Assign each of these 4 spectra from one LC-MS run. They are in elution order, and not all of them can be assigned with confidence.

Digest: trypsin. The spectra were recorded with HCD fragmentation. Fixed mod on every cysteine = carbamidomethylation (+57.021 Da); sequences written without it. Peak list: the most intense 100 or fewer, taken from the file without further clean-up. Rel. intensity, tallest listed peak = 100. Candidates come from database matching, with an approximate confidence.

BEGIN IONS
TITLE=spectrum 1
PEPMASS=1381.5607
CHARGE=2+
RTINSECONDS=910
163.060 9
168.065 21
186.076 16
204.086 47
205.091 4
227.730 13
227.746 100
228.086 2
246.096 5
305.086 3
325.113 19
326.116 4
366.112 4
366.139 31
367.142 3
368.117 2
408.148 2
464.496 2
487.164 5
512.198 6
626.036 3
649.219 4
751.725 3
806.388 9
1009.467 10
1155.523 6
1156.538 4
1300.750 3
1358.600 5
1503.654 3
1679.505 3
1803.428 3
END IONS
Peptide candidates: no peptide assigned

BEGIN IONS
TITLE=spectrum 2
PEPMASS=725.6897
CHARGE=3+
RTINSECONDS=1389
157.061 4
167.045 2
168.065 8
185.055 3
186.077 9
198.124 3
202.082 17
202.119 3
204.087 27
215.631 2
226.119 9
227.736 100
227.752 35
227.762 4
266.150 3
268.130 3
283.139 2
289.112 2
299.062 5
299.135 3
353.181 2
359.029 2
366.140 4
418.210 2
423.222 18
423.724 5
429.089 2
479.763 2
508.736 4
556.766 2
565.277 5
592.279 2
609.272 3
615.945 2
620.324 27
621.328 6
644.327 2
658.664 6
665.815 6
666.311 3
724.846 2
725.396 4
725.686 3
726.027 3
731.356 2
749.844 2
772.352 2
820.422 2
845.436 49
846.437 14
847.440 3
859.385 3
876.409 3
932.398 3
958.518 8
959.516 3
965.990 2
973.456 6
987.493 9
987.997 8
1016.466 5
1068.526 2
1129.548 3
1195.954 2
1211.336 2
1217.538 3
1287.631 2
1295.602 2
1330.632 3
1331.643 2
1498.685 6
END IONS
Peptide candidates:
  RSSSMSYVDGFIGTWPKEK (60%)
What each peak is: 418.210 [b4], 423.222 [y7²⁺], 423.724 [y7²⁺ isotope], 479.763 [y8²⁺], 609.272 [b11²⁺], 665.815 [b12²⁺], 666.311 [b12²⁺ isotope], 845.436 [y7], 846.437 [y7 isotope], 847.440 [y7 2nd isotope], 958.518 [y8], 959.516 [y8 isotope], 1217.538 [b11], 1330.632 [b12], 1331.643 [b12 isotope]

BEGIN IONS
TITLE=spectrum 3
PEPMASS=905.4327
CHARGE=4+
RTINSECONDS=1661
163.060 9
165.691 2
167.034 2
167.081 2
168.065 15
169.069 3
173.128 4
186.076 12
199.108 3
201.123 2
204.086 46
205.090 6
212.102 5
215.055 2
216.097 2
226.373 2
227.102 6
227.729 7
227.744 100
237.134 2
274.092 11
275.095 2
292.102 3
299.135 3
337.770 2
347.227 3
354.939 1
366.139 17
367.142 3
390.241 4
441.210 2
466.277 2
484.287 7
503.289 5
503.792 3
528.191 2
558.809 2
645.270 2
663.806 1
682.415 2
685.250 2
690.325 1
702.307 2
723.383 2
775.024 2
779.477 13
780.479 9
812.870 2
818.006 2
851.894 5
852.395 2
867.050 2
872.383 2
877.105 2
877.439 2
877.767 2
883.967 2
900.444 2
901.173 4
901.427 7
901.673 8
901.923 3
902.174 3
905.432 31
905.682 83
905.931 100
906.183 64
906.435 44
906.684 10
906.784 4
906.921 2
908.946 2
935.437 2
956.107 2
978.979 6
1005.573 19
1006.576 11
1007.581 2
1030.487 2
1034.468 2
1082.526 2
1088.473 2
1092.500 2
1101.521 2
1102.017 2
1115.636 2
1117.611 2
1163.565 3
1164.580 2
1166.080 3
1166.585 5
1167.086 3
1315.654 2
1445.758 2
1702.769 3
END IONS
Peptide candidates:
  LSSGADGNNSSPNSPASFSGHTTPSQQPEPVVHSLK (90%)
Theoretical neutral mass: 3617.6982 Da
What each peak is: 173.128 [a2], 201.123 [b2], 347.227 [y3], 390.241 [y7²⁺], 466.277 [y4-H2O], 484.287 [y4], 503.289 [y9²⁺], 503.792 [y9²⁺ isotope], 558.809 [y10-NH3²⁺], 682.415 [y6], 702.307 [b8], 723.383 [y13²⁺], 779.477 [y7], 780.479 [y7 isotope], 877.105 [y25³⁺], 877.439 [y25³⁺ isotope], 877.767 [y25³⁺ 2nd isotope], 883.967 [y16-H2O²⁺], 901.173 [precursor-NH3⁴⁺], 901.427 [precursor-NH3⁴⁺ isotope], 901.673 [precursor-NH3⁴⁺ 2nd isotope], 901.923 [precursor-NH3⁴⁺ 3rd isotope], 905.432 [precursor⁴⁺], 905.682 [precursor⁴⁺ isotope], 905.931 [precursor⁴⁺ 2nd isotope], 906.183 [precursor⁴⁺ 3rd isotope], 1005.573 [y9], 1006.576 [y9 isotope], 1007.581 [y9 2nd isotope], 1166.080 [y22²⁺], 1166.585 [y22²⁺ isotope], 1167.086 [y22²⁺ 2nd isotope], 1445.758 [y13]

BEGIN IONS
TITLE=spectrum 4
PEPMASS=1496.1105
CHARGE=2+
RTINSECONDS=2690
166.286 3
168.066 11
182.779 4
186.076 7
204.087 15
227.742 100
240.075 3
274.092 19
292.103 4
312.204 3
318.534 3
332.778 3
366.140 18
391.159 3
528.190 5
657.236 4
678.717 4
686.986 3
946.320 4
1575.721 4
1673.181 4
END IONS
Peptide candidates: no reliable match